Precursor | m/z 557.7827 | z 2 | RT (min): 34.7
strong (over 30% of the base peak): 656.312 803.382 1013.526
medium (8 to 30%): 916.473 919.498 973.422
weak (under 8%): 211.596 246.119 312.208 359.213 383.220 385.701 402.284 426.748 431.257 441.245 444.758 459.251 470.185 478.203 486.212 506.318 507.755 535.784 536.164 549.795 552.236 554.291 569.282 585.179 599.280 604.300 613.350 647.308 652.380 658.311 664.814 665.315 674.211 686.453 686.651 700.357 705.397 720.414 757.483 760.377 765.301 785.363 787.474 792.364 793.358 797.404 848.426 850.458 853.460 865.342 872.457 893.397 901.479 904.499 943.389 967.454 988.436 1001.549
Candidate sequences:
* TPIFGIC[+57.0215]LGH (99%)
Chemical formula: C51H79N13O13S
Theoretical neutral mass: 1113.5641 Da
Precursor mass error: -11.9 ppm
Explained intensity: 48%
Backbone bonds with an ion: 5 of 9
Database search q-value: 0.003
Protein match: Pyrimidine-specific carbamoyl phosphate synthase-aspartate carbamoyl transferase (PDIGIT_LOCUS124, A0A9W4XFX6)
Protein positions: 300-309
Taxon: Periconia digitata
Residues whose order the peaks leave open: G5-I6, C7-H10
Labelled peaks: 441.245 (b4-H2O), 486.212 (y4), 656.312 (y6), 803.382 (y7), 916.473 (y8), 1013.526 (y9)

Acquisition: The material is from Periconia digitata. Sample conditions: strain: Y3 (CNCM I-4278); material: mycelium. Protease for the digest: trypsin. Acquired on timsTOF Pro.